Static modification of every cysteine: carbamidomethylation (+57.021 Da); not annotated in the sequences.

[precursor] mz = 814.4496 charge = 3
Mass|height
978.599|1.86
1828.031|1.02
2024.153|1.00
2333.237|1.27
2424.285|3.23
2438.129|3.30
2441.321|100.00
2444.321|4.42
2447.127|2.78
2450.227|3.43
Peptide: KECPVPNVQNSPIPAKLPEPVK
Probability: 60%
Also possible: another sequence or form (confidence 40%)
Fragment ions: [(978.599, "y9"), (1828.031, "y17"), (2024.153, "y19"), (2441.321, "precursor")]

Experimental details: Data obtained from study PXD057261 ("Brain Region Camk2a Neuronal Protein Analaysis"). The origin of the sample is Mus musculus. Experimental condition: extract: BONCAT-labelled protein enrichment (DBCO beads). Proteins were subjected to digestion with trypsin. The spectra were recorded on timsTOF Pro.